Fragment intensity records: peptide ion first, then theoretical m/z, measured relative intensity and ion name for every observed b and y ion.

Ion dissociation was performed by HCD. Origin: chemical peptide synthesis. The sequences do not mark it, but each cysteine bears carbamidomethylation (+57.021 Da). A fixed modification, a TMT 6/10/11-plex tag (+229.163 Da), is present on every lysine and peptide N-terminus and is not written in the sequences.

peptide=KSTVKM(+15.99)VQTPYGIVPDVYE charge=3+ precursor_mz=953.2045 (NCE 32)
148.06=0.12 (y(1))
311.12=0.70 (y(2))
410.19=0.07 (y(3))
587.43=0.10 (b(1))
616.42=0.08 (b(5)^2)
622.27=0.75 (y(5))
674.46=0.02 (b(2))
689.94=0.07 (b(6)^2)
721.34=0.10 (y(6))
739.47=0.12 (b(7)^2)
775.51=0.02 (b(3))
803.50=0.32 (b(8)^2)
854.03=0.72 (b(9)^2)
874.58=0.05 (b(4))
984.08=0.17 (b(11)^2)
1012.59=0.90 (b(12)^2)
1069.14=1.00 (b(13)^2)
1118.67=0.78 (b(14)^2)
1224.71=0.13 (b(16)^2)
1231.83=0.03 (b(5))
1274.24=0.02 (b(17)^2)

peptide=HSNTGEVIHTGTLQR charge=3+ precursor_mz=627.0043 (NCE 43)
175.12=0.31 (y(1))
184.12=0.04 (b(1)^2)
284.66=0.10 (b(3)^2)
303.18=0.08 (y(2))
335.18=0.11 (b(4)^2)
363.69=0.26 (b(5)^2)
367.23=0.28 (b(1))
406.72=0.10 (y(7)^2)
428.21=0.42 (b(6)^2)
454.26=0.15 (b(2))
477.75=0.07 (b(7)^2)
517.31=0.05 (y(4))
568.30=0.18 (b(3))
574.33=0.39 (y(5))
669.35=0.10 (b(4))
675.38=0.77 (y(6))
726.37=0.18 (b(5))
812.44=0.49 (y(7))
855.42=1.00 (b(6))
925.52=0.16 (y(8))
954.48=0.35 (b(7))
1024.59=0.05 (y(9))
1067.57=0.12 (b(8))

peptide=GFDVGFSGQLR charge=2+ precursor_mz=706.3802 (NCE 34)
175.12=0.38 (y(1))
287.19=0.13 (b(1))
288.20=0.05 (y(2))
416.26=0.01 (y(3))
434.26=0.09 (b(2))
473.28=0.05 (y(4))
489.75=0.03 (y(9)^2)
549.29=1.00 (b(3))
560.32=0.05 (y(5))
648.36=0.17 (b(4))
705.38=0.26 (b(5))
764.40=0.20 (y(7))
852.45=0.20 (b(6))
863.47=0.69 (y(8))
939.48=0.10 (b(7))
978.50=0.09 (y(9))
996.50=0.09 (b(8))
1124.56=0.20 (b(9))
1125.57=0.14 (y(10))
1237.64=0.11 (b(10))

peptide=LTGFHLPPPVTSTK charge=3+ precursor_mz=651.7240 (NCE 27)
393.23=0.19 (b(5)^2)
431.27=0.04 (y(6)^2)
449.77=0.16 (b(6)^2)
479.79=0.18 (y(7)^2)
498.30=0.07 (b(7)^2)
528.32=1.00 (y(8)^2)
564.36=0.02 (y(3))
584.86=0.02 (y(9)^2)
648.39=0.04 (b(4))
665.40=0.03 (y(4))
785.45=0.07 (b(5))
861.52=0.04 (y(6))
898.53=0.17 (b(6))
958.58=0.04 (y(7))
1055.63=0.04 (y(8))

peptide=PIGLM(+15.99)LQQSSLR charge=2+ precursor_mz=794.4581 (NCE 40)
175.12=1.00 (y(1))
288.20=0.24 (y(2))
327.22=0.12 (b(1))
375.24=0.16 (y(3))
440.31=0.59 (b(2))
462.27=0.15 (y(4))
497.33=0.64 (b(3))
590.33=0.18 (y(5))
610.41=0.66 (b(4))
718.38=0.17 (y(6))
757.45=0.23 (b(5))
831.47=0.34 (y(7))

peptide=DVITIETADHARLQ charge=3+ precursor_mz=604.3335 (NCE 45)
147.08=0.14 (y(1))
260.16=0.06 (y(2))
312.68=0.12 (y(5)^2)
345.20=0.68 (b(1))
444.27=1.00 (b(2))
487.30=0.24 (y(4))
557.35=0.71 (b(3))
624.36=0.52 (y(5))
658.40=0.60 (b(4))
739.38=0.11 (y(6))
771.48=0.07 (b(5))
810.42=0.08 (y(7))
900.52=0.05 (b(6))
911.47=0.10 (y(8))
1040.51=0.06 (y(9))

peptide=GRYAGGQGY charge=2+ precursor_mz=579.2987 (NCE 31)
182.08=0.56 (y(1))
239.10=0.68 (y(2))
339.20=0.13 (b(4)^2)
367.16=0.04 (y(3))
367.71=0.09 (b(5)^2)
396.22=0.30 (b(6)^2)
443.29=0.12 (b(2))
460.25=0.77 (b(7)^2)
488.76=1.00 (b(8)^2)
552.24=0.05 (y(6))
606.36=0.04 (b(3))
677.39=0.04 (b(4))
734.41=0.12 (b(5))
791.44=0.24 (b(6))
871.41=0.06 (y(8))
919.49=0.24 (b(7))
976.52=0.20 (b(8))

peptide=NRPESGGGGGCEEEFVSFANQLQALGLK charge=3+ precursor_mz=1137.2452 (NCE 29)
344.21=0.04 (b(1))
363.71=0.03 (b(4)^2)
376.28=0.44 (y(1))
429.78=0.01 (y(6)^2)
489.36=0.20 (y(2))
500.31=0.09 (b(2))
546.38=1.00 (y(3))
629.79=0.02 (b(11)^2)
659.47=0.57 (y(4))
694.31=0.10 (b(12)^2)
716.43=0.02 (y(11)^2)
726.41=0.07 (b(4))
730.50=0.70 (y(5))
758.84=0.19 (b(13)^2)
759.95=0.02 (y(12)^2)
813.44=0.03 (b(5))
823.36=0.64 (b(14)^2)
858.56=0.71 (y(6))
870.46=0.02 (b(6))
896.89=0.79 (b(15)^2)
946.43=0.77 (b(16)^2)
971.65=0.50 (y(7))
989.94=0.51 (b(17)^2)
1063.48=0.27 (b(18)^2)
1098.55=0.03 (b(10))
1098.99=0.41 (b(19)^2)
1099.70=0.12 (y(8))
1156.02=0.37 (b(20)^2)
1213.75=0.33 (y(9))
1220.05=0.67 (b(21)^2)
1258.58=0.02 (b(11))
1276.59=0.43 (b(22)^2)
1284.78=0.32 (y(10))
1340.62=0.45 (b(23)^2)
1376.14=0.34 (b(24)^2)
1387.62=0.05 (b(12))
1431.85=0.13 (y(11))
1432.68=0.19 (b(25)^2)
1516.66=0.07 (b(13))
1517.73=0.09 (b(27)^2)
1518.88=0.35 (y(12))
1617.95=0.06 (y(13))
1645.71=0.08 (b(14))
1765.02=0.04 (y(14))
1792.78=0.05 (b(15))
1891.84=0.11 (b(16))
1978.88=0.02 (b(17))

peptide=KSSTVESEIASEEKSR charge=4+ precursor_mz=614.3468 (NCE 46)
175.12=0.44 (y(1))
262.15=0.12 (y(2))
294.22=0.13 (b(1)^2)
310.21=0.13 (y(3)^2)
337.73=0.11 (b(2)^2)
374.73=0.15 (y(4)^2)
381.25=0.30 (b(3)^2)
431.77=0.78 (b(4)^2)
439.25=0.03 (y(5)^2)
481.31=0.49 (b(5)^2)
482.77=0.08 (y(6)^2)
518.29=0.09 (y(7)^2)
545.83=1.00 (b(6)^2)
574.83=0.17 (y(8)^2)
587.43=0.12 (b(1))
589.35=0.67 (b(7)^2)
619.41=0.10 (y(3))
639.35=0.06 (y(9)^2)
653.87=0.62 (b(8)^2)
674.46=0.03 (b(2))
682.86=0.11 (y(10)^2)
710.41=0.08 (b(9)^2)
745.93=0.04 (b(10)^2)
747.39=0.07 (y(11)^2)
748.45=0.12 (y(4))
760.76=0.02 (b(15)^3)
761.49=0.05 (b(3))
796.92=0.03 (y(12)^2)
877.49=0.07 (y(5))
961.61=0.05 (b(5))
964.53=0.17 (y(6))
1035.56=0.26 (y(7))
1090.65=0.05 (b(6))
1148.65=0.11 (y(8))
1177.68=0.03 (b(7))
1277.69=0.03 (y(9))
1306.73=0.04 (b(8))
1364.72=0.07 (y(10))
1493.76=0.06 (y(11))
1592.83=0.02 (y(12))

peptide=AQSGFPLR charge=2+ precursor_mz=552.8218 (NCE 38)
175.12=0.77 (y(1))
288.20=0.03 (y(2))
301.21=0.24 (b(1))
385.26=0.16 (y(3))
429.27=0.12 (b(2))
516.30=0.10 (b(3))
532.32=0.06 (y(4))
573.32=0.50 (b(4))
589.35=0.08 (y(5))
676.38=0.14 (y(6))
720.39=1.00 (b(5))
804.44=0.20 (y(7))
817.44=0.08 (b(6))
930.52=0.20 (b(7))

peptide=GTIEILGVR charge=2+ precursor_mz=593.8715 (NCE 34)
175.12=1.00 (y(1))
274.19=0.04 (y(2))
287.19=0.14 (b(1))
331.21=0.11 (y(3))
388.24=0.20 (b(2))
444.29=0.09 (y(4))
501.32=0.18 (b(3))
557.38=0.52 (y(5))
630.37=0.94 (b(4))
686.42=0.09 (y(6))
743.45=0.61 (b(5))
799.50=0.11 (y(7))
856.53=0.26 (b(6))
900.55=0.09 (y(8))
913.56=0.45 (b(7))
1012.62=0.15 (b(8))